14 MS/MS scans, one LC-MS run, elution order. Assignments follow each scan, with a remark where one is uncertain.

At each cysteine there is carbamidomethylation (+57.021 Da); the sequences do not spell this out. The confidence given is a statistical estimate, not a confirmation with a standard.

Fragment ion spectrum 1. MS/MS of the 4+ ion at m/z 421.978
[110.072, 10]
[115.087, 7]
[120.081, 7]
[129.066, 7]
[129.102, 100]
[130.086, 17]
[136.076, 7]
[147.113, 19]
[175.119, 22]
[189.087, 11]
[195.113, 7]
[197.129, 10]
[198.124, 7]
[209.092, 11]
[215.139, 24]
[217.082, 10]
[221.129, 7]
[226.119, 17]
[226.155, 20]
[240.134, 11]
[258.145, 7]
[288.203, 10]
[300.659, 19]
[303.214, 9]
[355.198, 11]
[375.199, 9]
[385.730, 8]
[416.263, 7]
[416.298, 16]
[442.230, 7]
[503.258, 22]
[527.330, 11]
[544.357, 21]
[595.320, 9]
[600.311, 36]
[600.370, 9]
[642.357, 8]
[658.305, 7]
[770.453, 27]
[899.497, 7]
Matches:
* LPM[Oxidation]NKEWPANLDLK (0.60)
Fragment annotation:
m/z 129.102: y(1)-H2O
m/z 130.086: y(1)-NH3
m/z 147.113: y(1)
m/z 300.659: b(5)++
m/z 385.730: y(7)++
m/z 600.311: b(5)
m/z 770.453: y(7)

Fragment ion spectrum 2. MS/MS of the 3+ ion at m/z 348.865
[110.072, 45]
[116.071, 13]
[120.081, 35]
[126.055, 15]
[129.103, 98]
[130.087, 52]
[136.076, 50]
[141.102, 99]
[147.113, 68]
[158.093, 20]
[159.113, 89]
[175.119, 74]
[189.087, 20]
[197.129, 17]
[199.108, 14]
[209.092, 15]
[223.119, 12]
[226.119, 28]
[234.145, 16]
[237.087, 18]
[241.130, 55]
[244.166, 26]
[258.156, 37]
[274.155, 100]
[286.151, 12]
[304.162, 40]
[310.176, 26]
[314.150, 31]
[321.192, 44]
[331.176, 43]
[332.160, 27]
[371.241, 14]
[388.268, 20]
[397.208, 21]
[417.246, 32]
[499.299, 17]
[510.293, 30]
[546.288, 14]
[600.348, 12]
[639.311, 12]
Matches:
* TRLQELER (0.99)
Fragment annotation:
m/z 158.093: y(1)-NH3
m/z 175.119: y(1)
m/z 241.130: b(2)-NH3
m/z 258.156: b(2)
m/z 286.151: y(2)-H2O
m/z 304.162: y(2)
m/z 371.241: b(3)
m/z 417.246: y(3)
m/z 499.299: b(4)
m/z 546.288: y(4)

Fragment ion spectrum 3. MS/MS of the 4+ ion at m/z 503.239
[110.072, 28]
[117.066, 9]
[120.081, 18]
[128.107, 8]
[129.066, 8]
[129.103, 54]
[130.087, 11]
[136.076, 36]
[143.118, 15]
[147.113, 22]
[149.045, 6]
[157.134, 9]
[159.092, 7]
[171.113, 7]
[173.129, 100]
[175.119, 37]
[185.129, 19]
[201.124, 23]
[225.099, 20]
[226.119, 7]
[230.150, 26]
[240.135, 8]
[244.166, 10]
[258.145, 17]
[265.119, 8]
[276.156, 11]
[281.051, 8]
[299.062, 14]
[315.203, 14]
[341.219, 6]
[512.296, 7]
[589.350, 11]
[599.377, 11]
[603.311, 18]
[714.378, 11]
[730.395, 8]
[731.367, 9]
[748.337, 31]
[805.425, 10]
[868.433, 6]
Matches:
* SLAVSHVCQCHQGELER (0.90)
Fragment annotation:
m/z 110.072: imm(H)
m/z 173.129: a(2)
m/z 175.119: y(1)
m/z 201.124: b(2)
m/z 240.135: int. AVS-H2O
m/z 244.166: a(3)
m/z 258.145: int. AVS
m/z 603.311: y(5)
m/z 731.367: y(6)
m/z 868.433: y(7)

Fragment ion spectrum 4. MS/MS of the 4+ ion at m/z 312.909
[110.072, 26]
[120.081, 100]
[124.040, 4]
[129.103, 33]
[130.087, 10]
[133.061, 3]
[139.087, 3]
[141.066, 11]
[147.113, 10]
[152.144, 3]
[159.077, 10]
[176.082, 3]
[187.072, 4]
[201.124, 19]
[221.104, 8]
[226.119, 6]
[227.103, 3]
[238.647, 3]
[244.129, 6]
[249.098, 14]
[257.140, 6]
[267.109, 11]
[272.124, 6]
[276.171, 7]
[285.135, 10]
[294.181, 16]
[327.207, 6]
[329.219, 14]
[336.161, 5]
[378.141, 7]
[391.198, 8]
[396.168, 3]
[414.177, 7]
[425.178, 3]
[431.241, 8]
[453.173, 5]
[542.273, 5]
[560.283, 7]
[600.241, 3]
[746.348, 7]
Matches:
* KM[Oxidation]QREHEFK (0.90)
Fragment annotation:
m/z 110.072: imm(H)
m/z 120.081: imm(F)
m/z 129.103: y(1)-H2O
m/z 130.087: y(1)-NH3
m/z 147.113: y(1)
m/z 249.098: int. EH-H2O
m/z 267.109: int. EH
m/z 276.171: y(2)-H2O
m/z 294.181: y(2)
m/z 336.161: y(5)-H2O++
m/z 396.168: int. HEF-H2O
m/z 414.177: int. HEF
m/z 542.273: y(4)-H2O
m/z 560.283: y(4)

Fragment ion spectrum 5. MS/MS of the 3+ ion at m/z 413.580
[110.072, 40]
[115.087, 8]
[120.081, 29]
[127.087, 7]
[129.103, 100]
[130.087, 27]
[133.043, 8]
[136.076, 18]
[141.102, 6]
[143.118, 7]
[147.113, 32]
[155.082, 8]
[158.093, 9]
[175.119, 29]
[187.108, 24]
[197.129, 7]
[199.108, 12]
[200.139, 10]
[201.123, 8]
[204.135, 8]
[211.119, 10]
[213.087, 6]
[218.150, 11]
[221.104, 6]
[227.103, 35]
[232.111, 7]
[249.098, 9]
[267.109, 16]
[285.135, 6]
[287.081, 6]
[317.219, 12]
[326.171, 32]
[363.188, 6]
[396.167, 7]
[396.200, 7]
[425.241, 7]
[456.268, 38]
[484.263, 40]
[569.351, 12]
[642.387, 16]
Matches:
* ARGQALPEVVAK (0.90)
Fragment annotation:
m/z 129.103: y(1)-H2O
m/z 130.087: y(1)-NH3
m/z 147.113: y(1)
m/z 200.139: y(2)-H2O
m/z 201.123: y(2)-NH3
m/z 211.119: b(2)-NH3
m/z 218.150: y(2)
m/z 317.219: y(3)
m/z 326.171: int. PEV
m/z 396.200: b(4)-NH3
m/z 425.241: int. PEVV
m/z 456.268: a(5)
m/z 484.263: b(5)
m/z 642.387: y(6)

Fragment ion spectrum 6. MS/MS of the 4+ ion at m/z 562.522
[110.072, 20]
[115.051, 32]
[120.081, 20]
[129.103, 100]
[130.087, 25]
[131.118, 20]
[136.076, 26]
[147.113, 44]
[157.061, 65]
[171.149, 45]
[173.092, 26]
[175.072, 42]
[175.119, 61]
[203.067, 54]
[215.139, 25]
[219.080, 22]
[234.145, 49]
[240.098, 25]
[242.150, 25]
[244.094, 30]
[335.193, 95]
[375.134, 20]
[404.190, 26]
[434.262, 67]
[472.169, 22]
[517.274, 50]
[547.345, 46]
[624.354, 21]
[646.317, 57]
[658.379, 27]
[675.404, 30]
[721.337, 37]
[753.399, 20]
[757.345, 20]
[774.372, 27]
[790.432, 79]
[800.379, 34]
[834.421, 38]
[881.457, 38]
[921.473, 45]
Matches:
* VVKQPCPSDGDMVIDEDKSK (0.60)
Fragment annotation:
m/z 129.103: y(1)-H2O
m/z 130.087: y(1)-NH3
m/z 147.113: y(1)
m/z 171.149: a(2)
m/z 234.145: y(2)
m/z 721.337: y(6)
m/z 834.421: y(7)
Likely co-fragmented peptide: SDMDQIVTSK, 2+, precursor 562.27. Ions: b(2) 203.067, y(3) 335.193, y(4) 434.262, y(5) 547.345, y(6) 675.404, y(7) 790.432, y(8) 921.473

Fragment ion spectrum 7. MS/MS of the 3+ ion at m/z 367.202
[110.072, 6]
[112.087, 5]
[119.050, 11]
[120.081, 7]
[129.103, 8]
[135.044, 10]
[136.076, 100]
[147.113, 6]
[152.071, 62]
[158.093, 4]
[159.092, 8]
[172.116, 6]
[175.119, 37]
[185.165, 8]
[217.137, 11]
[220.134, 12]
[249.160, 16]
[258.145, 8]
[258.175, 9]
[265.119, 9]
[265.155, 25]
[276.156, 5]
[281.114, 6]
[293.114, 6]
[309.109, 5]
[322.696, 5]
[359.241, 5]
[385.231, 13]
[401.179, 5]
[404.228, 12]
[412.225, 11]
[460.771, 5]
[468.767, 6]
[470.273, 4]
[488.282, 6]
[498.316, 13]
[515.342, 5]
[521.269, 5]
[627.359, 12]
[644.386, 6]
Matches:
* KERTAHTEK (0.60)
Fragment annotation:
m/z 110.072: imm(H)
m/z 112.087: imm(R-NH3)
m/z 129.103: y(1)-H2O
m/z 147.113: y(1)
m/z 258.145: b(2)
m/z 276.156: y(2)

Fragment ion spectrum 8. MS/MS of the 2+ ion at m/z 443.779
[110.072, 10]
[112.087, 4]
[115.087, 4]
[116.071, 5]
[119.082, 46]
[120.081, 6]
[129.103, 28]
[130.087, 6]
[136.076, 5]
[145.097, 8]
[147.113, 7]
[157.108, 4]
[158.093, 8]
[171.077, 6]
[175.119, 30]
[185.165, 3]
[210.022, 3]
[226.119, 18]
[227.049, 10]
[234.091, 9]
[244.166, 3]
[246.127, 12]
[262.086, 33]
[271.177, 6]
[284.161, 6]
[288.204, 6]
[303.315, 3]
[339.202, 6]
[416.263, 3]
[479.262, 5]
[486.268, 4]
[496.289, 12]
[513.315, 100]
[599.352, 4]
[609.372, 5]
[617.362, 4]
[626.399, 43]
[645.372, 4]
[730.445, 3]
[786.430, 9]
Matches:
* RLSELLR (0.80)
Fragment annotation:
m/z 112.087: imm(R-NH3)
m/z 157.108: y(1)-H2O
m/z 158.093: y(1)-NH3
m/z 175.119: y(1)
m/z 271.177: y(2)-NH3
m/z 288.204: y(2)
m/z 486.268: b(4)
m/z 599.352: b(5)
m/z 617.362: y(5)
m/z 730.445: y(6)
Likely co-fragmented peptide: TCLPQIR, 2+, precursor 444.24. Ions: b(2) 262.086, y(3) 416.263, y(4) 513.315, y(5) 626.399, y(6) 786.430

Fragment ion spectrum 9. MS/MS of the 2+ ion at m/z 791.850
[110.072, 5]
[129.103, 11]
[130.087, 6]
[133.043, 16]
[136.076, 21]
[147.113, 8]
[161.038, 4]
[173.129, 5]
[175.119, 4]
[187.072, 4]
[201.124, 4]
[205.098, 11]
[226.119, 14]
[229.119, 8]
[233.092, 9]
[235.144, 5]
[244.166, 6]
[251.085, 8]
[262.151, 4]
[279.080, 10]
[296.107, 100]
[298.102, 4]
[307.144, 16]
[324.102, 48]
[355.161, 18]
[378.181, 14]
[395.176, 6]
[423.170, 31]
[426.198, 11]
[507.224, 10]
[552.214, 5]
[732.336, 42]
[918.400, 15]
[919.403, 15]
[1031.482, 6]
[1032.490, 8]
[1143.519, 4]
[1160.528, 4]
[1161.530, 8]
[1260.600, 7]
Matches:
* CYVELGEPQEACK (0.99)
Fragment annotation:
m/z 129.103: y(1)-H2O
m/z 130.087: y(1)-NH3
m/z 133.043: a(1)
m/z 136.076: imm(Y)
m/z 147.113: y(1)
m/z 187.072: int. GE
m/z 201.124: int. VE-CO
m/z 226.119: int. PQ
m/z 229.119: int. VE
m/z 296.107: a(2)
m/z 307.144: y(2)
m/z 324.102: b(2)
m/z 355.161: int. EPQ
m/z 378.181: y(3)
m/z 395.176: a(3)
m/z 423.170: b(3)
m/z 426.198: int. PQEA
m/z 507.224: y(4)
m/z 552.214: b(4)
m/z 732.336: y(6)
m/z 918.400: y(8)
m/z 919.403: y(8) isotope
m/z 1031.482: y(9)
m/z 1160.528: y(10)

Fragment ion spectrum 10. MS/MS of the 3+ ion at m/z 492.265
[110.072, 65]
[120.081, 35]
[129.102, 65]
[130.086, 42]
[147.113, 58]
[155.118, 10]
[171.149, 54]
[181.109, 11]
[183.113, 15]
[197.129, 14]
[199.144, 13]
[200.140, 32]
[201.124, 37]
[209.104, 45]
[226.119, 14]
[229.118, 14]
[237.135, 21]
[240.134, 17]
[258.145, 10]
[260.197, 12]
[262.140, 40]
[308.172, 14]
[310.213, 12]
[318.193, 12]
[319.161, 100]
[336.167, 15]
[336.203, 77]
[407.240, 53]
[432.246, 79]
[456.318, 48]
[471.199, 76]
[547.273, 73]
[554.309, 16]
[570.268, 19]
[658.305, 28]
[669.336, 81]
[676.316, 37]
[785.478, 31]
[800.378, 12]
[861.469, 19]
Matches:
* NLESAVSQIEKEK (0.60)
Fragment annotation:
m/z 129.102: y(1)-H2O
m/z 130.086: y(1)-NH3
m/z 147.113: y(1)
m/z 200.140: a(2)
m/z 258.145: y(2)-H2O
m/z 861.469: y(7)
Likely co-fragmented peptide: VVHAFDMEDLGDK, 3+, precursor 492.57. Ions: b(2) 199.144, y(2) 262.140, y(3) 319.161, b(3) 336.203, b(4) 407.240, y(4) 432.246, y(5) 547.273, b(5) 554.309, b(6) 669.336, y(6) 676.316, b(7) 800.378

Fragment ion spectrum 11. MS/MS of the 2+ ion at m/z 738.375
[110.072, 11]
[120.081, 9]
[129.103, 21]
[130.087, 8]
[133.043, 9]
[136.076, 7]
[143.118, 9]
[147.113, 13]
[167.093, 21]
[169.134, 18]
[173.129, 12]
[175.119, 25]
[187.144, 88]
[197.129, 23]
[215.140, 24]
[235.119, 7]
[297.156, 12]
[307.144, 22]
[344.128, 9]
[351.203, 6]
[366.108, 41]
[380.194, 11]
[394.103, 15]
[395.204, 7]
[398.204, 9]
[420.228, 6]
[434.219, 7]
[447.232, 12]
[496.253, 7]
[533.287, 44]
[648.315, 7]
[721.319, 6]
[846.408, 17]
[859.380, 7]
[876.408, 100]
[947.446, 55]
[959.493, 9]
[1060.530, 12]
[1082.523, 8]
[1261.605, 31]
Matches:
* TLGGSIAPMDVCVR (0.99)
Fragment annotation:
m/z 133.043: imm(C(cam))
m/z 175.119: y(1)
m/z 187.144: a(2)
m/z 197.129: b(2)-H2O
m/z 215.140: b(2)
m/z 344.128: int. PMD
m/z 398.204: b(5)-H2O
m/z 434.219: y(3)
m/z 533.287: y(4)
m/z 648.315: y(5)
m/z 859.380: y(7)-NH3
m/z 876.408: y(7)
m/z 947.446: y(8)
m/z 1060.530: y(9)
m/z 1261.605: y(12)

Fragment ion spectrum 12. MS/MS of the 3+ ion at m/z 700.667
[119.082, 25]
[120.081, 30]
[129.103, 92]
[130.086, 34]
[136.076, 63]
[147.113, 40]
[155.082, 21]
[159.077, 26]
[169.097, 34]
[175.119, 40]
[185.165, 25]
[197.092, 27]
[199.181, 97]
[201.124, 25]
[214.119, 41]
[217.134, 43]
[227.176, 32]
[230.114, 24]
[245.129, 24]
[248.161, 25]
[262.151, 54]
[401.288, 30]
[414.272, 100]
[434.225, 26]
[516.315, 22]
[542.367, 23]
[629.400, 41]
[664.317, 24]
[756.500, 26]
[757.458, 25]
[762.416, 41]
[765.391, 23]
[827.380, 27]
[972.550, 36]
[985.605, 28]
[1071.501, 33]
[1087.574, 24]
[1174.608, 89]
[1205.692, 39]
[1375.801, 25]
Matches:
* DASLTNQDALPFYTEGETK (0.90)
Fragment annotation:
m/z 120.081: imm(F)
m/z 129.103: y(1)-H2O
m/z 130.086: y(1)-NH3
m/z 136.076: imm(Y)
m/z 147.113: y(1)
m/z 159.077: a(2)
m/z 248.161: y(2)
m/z 434.225: y(4)
m/z 664.317: y(6)
m/z 827.380: y(7)
m/z 1071.501: y(9)

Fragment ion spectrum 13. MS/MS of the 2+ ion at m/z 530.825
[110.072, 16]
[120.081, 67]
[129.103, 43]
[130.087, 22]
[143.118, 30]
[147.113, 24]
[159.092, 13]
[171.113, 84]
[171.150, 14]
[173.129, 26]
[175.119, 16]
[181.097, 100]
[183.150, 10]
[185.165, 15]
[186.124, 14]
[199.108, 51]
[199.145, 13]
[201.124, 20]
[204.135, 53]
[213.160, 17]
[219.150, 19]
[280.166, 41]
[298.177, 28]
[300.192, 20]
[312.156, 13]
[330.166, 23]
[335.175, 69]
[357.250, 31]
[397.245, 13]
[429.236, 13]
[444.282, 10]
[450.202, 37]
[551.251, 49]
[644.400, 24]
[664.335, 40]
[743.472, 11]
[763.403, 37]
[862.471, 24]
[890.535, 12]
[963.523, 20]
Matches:
* AVFVLSSPLK (0.99)
Fragment annotation:
m/z 120.081: imm(F)
m/z 129.103: y(1)-H2O
m/z 130.087: y(1)-NH3
m/z 143.118: a(2)
m/z 147.113: y(1)
m/z 171.113: b(2)
m/z 280.166: int. SPL-H2O
m/z 298.177: int. SPL
m/z 300.192: int. VLS
m/z 357.250: y(3)
m/z 444.282: y(4)
m/z 644.400: y(6)
m/z 743.472: y(7)
m/z 890.535: y(8)

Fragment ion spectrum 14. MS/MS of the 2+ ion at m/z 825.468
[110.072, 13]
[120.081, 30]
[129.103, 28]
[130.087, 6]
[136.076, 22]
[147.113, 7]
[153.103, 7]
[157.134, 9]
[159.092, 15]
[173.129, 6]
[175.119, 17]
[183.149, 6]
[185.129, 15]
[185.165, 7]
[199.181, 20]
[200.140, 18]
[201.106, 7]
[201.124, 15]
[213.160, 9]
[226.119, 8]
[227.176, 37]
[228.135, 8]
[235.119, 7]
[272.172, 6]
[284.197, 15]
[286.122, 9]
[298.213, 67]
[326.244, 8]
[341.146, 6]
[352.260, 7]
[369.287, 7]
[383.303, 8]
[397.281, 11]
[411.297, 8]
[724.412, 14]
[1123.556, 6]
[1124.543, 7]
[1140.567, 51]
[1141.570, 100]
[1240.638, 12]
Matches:
* LLALVPMGMPHTITR (0.90)
Fragment annotation:
m/z 110.072: imm(H)
m/z 175.119: y(1)
m/z 199.181: a(2)
m/z 227.176: b(2)
m/z 284.197: int. ALV
m/z 286.122: int. PMG
m/z 298.213: b(3)
m/z 383.303: a(4)
m/z 397.281: int. LALV
m/z 411.297: b(4)
m/z 724.412: y(6)
m/z 1140.567: y(10)

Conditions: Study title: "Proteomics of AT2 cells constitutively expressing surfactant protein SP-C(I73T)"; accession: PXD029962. The sample under study is from Mus musculus. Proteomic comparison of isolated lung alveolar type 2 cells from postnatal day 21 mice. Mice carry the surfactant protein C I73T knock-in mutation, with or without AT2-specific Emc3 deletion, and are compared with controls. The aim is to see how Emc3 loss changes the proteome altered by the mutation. Experimental condition: strain: C57BL/6J; material: isolated lung alveolar type 2 cells; genotype: wild type (WT/CreERT). Peptides were produced with trypsin as the protease. Instrument used: Q Exactive HF. Fragmentation used: HCD.